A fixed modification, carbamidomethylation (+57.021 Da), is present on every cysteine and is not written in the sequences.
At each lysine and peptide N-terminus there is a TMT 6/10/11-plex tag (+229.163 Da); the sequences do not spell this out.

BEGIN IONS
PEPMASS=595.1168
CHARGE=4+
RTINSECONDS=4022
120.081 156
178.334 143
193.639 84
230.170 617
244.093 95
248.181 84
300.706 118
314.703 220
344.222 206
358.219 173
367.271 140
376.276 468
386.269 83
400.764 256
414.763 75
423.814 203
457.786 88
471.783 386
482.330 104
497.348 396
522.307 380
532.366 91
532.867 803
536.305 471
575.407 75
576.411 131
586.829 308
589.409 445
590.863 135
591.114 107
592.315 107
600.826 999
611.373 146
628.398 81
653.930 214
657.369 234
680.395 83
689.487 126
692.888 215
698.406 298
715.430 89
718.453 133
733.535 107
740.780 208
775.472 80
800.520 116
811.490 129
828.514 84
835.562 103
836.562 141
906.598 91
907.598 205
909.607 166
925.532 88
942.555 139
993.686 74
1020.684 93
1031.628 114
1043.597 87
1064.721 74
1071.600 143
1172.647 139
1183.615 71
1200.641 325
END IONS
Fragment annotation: 600.826 b8^2 | 532.867 y5^2 | 230.170 cleaved tag | 536.305 b7^2 | 376.276 y1 | 589.409 y6^2 | 497.348 y4^2 | 471.783 b6^2 | 1200.641 b8 | 698.406 b4-17 | 657.369 b9^2 | 314.703 b3^2 | 692.888 b10^2 | 653.930 y7^2 | 423.814 y3^2 | 358.219 b4^2 | 120.081 Imm-F | 611.373 b3-17 | 1071.600 b7 | 367.271 y2^2 | 1172.647 a8 | 942.555 b6 | 590.863 precursor-17^4 | 718.453 y8^2 | 811.490 b5-17 | 800.520 a5 | 591.114 precursor-17^4 M+1 | 733.535 y2 | 592.315 b8-17^2 | 482.330 b2-17 | 244.093 internal NE | 715.430 b4 | 925.532 b6-17 | 193.639 b1^2 | 828.514 b5 | 386.269 b1 | 628.398 b3 | 775.472 y9^2 | 414.763 b5^2 | 993.686 y4 | 1064.721 y5 | 1183.615 b8-17
Possible identities: {"RIESLNEEIAFLKK": "high"}
Molecular formula: C100[13C]12H188N23[15N]3O29
Precursor error: +1.3 ppm
Cleavages seen: 12 of 13
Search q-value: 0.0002
Protein: Desmin (DES, P17661)
Residues: 228-241
Order not fixed by the main ion series: I2-E3

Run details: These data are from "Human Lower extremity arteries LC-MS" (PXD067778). The sample was prepared from Homo sapiens. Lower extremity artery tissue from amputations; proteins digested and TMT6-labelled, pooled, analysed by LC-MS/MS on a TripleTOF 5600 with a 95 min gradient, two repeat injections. Sample details: material: lower extremity artery. Digestion protease: trypsin. Spectra were recorded on TripleTOF 5600 using HCD fragmentation.